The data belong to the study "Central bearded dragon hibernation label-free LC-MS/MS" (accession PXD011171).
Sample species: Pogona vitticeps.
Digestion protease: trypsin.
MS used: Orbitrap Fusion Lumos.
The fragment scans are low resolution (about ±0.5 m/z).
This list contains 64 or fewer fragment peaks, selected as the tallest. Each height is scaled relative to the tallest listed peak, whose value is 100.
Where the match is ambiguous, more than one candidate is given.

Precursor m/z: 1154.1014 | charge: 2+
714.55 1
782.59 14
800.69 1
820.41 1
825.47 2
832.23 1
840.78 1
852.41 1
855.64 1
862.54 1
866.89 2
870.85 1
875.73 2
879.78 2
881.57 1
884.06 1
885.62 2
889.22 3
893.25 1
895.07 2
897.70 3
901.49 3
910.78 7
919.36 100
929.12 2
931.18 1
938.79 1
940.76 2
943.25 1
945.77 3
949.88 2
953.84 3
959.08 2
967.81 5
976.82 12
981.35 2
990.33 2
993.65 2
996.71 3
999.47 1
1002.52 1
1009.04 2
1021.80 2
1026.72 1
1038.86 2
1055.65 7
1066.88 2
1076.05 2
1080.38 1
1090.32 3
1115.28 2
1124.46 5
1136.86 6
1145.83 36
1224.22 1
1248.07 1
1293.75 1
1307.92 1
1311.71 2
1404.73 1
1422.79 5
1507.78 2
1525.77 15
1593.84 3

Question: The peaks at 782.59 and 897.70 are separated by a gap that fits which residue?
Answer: The interval measures 115.11 and matches aspartate (D), residue mass 115.03.

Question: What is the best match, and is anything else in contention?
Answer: EILDSRGNPTVEVDLHTAKGR, 99%

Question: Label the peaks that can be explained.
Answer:
782.59 → y7
897.70 → y8
996.71 → y9
1422.79 → y13
1593.84 → y15
919.36 → y17++
976.82 → y18++
885.62 → b8
1311.71 → b12
1525.77 → b14
1055.65 → a10

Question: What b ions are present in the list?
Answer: b8, b12 and b14.